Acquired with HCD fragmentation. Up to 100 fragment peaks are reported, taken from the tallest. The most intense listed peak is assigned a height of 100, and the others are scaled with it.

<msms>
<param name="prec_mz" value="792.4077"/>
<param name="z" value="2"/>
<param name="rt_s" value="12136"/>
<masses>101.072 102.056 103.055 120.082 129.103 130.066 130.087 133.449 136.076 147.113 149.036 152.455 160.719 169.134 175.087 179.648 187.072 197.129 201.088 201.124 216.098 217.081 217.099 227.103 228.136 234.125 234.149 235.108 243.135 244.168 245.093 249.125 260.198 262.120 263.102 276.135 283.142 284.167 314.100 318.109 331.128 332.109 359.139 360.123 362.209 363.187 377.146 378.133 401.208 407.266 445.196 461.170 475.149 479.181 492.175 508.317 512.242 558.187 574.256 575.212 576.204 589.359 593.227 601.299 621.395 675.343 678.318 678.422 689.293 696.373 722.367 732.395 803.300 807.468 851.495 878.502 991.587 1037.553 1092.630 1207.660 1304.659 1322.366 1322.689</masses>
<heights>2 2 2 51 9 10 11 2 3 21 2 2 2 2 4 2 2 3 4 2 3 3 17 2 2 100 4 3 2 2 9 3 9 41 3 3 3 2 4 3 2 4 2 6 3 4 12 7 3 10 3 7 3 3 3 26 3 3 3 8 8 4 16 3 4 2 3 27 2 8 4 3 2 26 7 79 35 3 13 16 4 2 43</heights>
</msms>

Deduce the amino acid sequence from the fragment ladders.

Neutral mass 1582.801 Da (precursor m/z 792.4077, 2+).

Beginning at water plus a proton (19.018), read the y ions from the C-terminus:
y1 147.113: +128.095 = K
y2 260.198: +113.085 = L/I
y3 407.266: +147.068 = F
y4 508.317: +101.051 = T
y5 621.395: +113.078 = L/I
y6 678.422: +57.027 = G
y7 807.468: +129.046 = E
y8 878.502: +71.034 = A
y9 991.587: +113.085 = L/I
y10 1092.630: +101.043 = T
y11 1207.660: +115.030 = D
y12 1322.689: +115.029 = D
Mass difference, last y ion to MH+: 261.12 = a gap consistent with F + N

b series, read from the N-terminus, beginning at a proton (1.007):
b2 262.120: +261.113 = a gap consistent with F + N
b3 377.146: +115.026 = D
b4 492.175: +115.029 = D
b5 593.227: +101.052 = T

What the steps support is <gap 261.113>DDTLAEGLTFLK; they leave the rest open. L = Leu or Ile.

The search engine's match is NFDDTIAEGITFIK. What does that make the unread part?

Gap 261.113 -> NF (261.111)
Calculated mass 1582.788 Da; observed 1582.801 Da.

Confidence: 0.99
Annotated peaks: 102.056 = E immonium; 120.082 = F immonium; 129.103 = y1-H2O; 130.087 = y1-NH3; 147.113 = y1; 187.072 = internal-EG; 201.088 = internal-AE; 217.081 = internal-DT; 234.125 = a2; 235.108 = internal-FD-CO; 245.093 = b2-NH3; 249.125 = internal-TF; 260.198 = y2; 262.120 = b2; 263.102 = internal-FD; 314.100 = internal-DDT-H2O; 332.109 = internal-DDT; 359.139 = b3-H2O; 360.123 = b3-NH3; 362.209 = internal-ITF; 377.146 = b3; 378.133 = internal-FDD; 401.208 = internal-DTIA; 407.266 = y3; 445.196 = internal-DDTI; 475.149 = b4-NH3; 479.181 = internal-FDDT; 492.175 = b4; 508.317 = y4; 575.212 = b5-H2O; 593.227 = b5; 621.395 = y5; 678.422 = y6; 807.468 = y7; 878.502 = y8; 991.587 = y9; 1092.630 = y10; 1207.660 = y11; 1322.689 = y12